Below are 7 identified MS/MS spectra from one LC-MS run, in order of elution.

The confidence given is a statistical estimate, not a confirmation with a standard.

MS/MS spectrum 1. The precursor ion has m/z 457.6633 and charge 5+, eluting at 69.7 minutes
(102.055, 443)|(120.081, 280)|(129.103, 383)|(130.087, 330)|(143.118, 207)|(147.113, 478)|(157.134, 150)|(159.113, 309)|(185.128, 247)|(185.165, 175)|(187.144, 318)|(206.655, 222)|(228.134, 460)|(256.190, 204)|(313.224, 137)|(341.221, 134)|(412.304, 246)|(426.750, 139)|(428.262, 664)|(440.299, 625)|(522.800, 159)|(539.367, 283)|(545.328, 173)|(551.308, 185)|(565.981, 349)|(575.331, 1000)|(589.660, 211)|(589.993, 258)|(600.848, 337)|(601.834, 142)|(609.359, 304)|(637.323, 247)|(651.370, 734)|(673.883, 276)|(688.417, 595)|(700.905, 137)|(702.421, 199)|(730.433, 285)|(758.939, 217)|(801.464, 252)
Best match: IRGIVEESVTGVHRLYQLSK
Confidence: strong
Alternative assignments: none in contention
Peak annotations: 147.113 y1, 522.800 y8²⁺, 600.848 y10²⁺, 651.370 y11²⁺, 700.905 y12²⁺, 440.299 b4, 539.367 b5, 129.103 y1-H2O, 130.087 y1-NH3, 412.304 a4, 102.055 immonium E

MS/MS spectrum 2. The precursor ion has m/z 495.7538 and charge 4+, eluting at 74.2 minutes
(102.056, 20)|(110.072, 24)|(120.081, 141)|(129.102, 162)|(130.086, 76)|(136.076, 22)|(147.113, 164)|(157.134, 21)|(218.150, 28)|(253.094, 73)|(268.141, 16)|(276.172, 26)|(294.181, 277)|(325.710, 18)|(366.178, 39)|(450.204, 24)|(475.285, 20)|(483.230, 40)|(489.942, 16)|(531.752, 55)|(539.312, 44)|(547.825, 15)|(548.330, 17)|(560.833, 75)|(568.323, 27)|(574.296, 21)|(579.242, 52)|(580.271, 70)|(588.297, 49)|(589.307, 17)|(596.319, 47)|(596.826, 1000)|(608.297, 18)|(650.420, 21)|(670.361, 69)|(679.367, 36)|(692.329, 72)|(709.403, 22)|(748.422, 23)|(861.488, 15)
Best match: DHIVDPRDNILIECEAK
Confidence: very strong
Alternative assignments: none in contention
Peak annotations: 147.113 y1, 218.150 y2, 450.204 y4, 579.242 y5, 692.329 y6, 253.094 b2, 366.178 b3, 580.271 b5, 531.752 b9²⁺, 588.297 b10²⁺, 129.102 y1-H2O, 130.086 y1-NH3, 483.230 int PRDN, 596.319 int PRDNI, 709.403 int PRDNIL, 102.056 immonium E, 110.072 immonium H

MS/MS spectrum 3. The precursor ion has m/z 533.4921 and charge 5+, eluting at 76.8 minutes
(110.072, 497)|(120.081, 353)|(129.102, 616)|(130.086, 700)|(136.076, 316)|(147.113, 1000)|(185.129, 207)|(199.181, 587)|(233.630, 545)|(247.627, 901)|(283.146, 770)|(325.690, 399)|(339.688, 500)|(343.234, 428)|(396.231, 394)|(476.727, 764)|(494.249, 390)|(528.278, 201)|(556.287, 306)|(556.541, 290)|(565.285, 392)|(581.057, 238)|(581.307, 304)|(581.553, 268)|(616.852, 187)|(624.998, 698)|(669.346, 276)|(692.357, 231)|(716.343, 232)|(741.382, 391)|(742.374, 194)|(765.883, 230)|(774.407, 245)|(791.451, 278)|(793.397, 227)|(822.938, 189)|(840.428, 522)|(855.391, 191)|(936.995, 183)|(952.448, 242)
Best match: REAHAILPMQFHSFDRSVVVPVK
Confidence: strong
Alternative assignments: none in contention
Peak annotations: 147.113 y1, 343.234 y3, 616.852 y11²⁺, 936.995 y16²⁺, 624.998 y16³⁺, 494.249 b4, 247.627 b4²⁺, 565.285 b5, 283.146 b5²⁺, 339.688 b6²⁺, 791.451 b7, 396.231 b7²⁺, 741.382 b19³⁺, 774.407 b20³⁺, 129.102 y1-H2O, 130.086 y1-NH3, 185.129 int AI, 110.072 immonium H, 120.081 immonium F

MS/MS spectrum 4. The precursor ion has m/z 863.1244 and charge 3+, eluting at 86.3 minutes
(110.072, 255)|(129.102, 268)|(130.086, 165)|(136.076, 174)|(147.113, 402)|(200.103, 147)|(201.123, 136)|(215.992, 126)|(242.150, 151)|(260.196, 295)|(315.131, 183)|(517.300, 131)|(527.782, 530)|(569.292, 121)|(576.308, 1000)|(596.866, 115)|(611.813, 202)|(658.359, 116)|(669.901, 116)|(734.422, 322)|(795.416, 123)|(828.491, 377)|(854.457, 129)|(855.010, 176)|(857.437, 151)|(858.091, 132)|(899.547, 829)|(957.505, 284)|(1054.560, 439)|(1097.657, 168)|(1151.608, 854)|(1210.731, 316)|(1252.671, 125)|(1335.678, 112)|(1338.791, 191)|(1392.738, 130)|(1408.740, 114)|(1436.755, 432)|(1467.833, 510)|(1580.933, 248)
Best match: AQDILARDGPNALTPPPTTPEWVK
Confidence: strong
Alternative assignments: none in contention
Peak annotations: 147.113 y1, 658.359 y5, 957.505 y8, 1054.560 y9, 527.782 y9²⁺, 1151.608 y10, 576.308 y10²⁺, 1252.671 y11, 200.103 b2, 315.131 b3, 611.813 b12²⁺, 1436.755 b14, 129.102 y1-H2O, 130.086 y1-NH3, 857.437 prec-NH3³⁺
Another precursor seems to contribute: VRVIVNFAPTIQEIK, 2+, precursor 864.02. Ions: 260.196 y2, 517.300 y4, 899.547 b8, 1210.731 b11, 1338.791 b12, 1467.833 b13

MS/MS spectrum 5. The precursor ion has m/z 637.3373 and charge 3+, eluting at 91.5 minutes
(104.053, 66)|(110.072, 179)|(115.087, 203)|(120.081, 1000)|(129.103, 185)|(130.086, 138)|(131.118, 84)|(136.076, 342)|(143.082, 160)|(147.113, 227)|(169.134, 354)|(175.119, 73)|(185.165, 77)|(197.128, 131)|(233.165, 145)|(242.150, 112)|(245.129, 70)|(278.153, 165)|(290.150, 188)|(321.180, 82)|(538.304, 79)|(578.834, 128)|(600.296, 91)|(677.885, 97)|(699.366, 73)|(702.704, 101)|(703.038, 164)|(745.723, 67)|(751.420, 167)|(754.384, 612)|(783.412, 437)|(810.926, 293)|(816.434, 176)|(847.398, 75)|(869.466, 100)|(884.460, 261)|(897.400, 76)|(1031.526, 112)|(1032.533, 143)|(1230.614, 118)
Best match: AAFLGQRGLVEDDFLMK
Confidence: strong
Alternative assignments: none in contention
Peak annotations: 147.113 y1, 278.153 y2, 538.304 y4, 897.400 y7, 754.384 y13²⁺, 810.926 y14²⁺, 884.460 y15²⁺, 143.082 b2, 290.150 b3, 129.103 y1-H2O, 130.086 y1-NH3, 115.087 a2, 104.053 immonium M, 120.081 immonium F

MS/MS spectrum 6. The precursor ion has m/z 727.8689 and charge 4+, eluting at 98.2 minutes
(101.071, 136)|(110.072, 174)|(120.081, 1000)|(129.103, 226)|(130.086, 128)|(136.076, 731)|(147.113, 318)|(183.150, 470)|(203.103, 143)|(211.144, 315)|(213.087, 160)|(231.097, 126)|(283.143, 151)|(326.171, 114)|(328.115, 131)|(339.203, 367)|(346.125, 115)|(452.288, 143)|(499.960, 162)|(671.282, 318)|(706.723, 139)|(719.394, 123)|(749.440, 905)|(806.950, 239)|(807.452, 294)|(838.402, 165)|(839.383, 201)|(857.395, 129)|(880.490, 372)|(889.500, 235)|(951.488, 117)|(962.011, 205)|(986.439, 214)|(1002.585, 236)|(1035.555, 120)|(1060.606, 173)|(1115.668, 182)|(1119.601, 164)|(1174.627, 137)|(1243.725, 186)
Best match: TEDPDLPAFYFDPLINPISHRHSVK
Confidence: strong
Alternative assignments: none in contention
Peak annotations: 147.113 y1, 1060.606 y9, 1174.627 y10, 749.440 y13²⁺, 499.960 y13³⁺, 806.950 y14²⁺, 880.490 y15²⁺, 962.011 y16²⁺, 1035.555 y17²⁺, 1119.601 y19²⁺, 231.097 b2, 346.125 b3, 671.282 b6, 839.383 b8, 986.439 b9, 129.103 y1-H2O, 130.086 y1-NH3, 213.087 b2-H2O, 328.115 b3-H2O, 203.103 a2, 183.150 int LP-CO, 211.144 int LP, 326.171 int PDL, 110.072 immonium H, 120.081 immonium F, 136.076 immonium Y, 807.452 y14²⁺ iso1

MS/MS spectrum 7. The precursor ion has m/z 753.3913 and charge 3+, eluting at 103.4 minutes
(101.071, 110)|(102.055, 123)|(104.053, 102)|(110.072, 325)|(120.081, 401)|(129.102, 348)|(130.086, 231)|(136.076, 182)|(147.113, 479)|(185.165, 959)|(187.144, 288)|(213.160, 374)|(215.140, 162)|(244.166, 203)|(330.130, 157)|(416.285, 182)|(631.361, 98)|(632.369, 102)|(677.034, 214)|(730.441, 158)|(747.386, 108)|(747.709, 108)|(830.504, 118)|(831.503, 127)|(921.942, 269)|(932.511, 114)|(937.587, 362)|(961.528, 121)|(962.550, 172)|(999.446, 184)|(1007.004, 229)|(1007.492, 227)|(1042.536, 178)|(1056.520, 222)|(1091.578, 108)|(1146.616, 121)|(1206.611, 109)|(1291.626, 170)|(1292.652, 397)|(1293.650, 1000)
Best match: NDGRIDAQEIMQSLRDLGVK
Confidence: strong
Alternative assignments: none in contention
Peak annotations: 147.113 y1, 416.285 y4, 1146.616 y10, 677.034 y18³⁺, 999.446 b9, 921.942 b16²⁺, 1007.004 b18²⁺, 1056.520 b19²⁺, 129.102 y1-H2O, 130.086 y1-NH3, 747.386 prec-H2O³⁺, 747.709 prec-NH3³⁺, 101.071 immonium Q, 102.055 immonium E, 104.053 immonium M

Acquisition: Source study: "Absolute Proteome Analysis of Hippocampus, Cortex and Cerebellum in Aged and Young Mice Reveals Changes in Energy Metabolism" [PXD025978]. The sample was taken from Mus musculus. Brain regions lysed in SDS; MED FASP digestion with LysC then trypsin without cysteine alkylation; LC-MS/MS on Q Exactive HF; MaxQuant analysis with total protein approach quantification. Sample conditions: strain: C57BL/10J; extract: SDS lysate, MED FASP LysC and trypsin digest. Proteins were proteolysed with trypsin. Acquisition details: instrument Q Exactive HF, fragmentation HCD.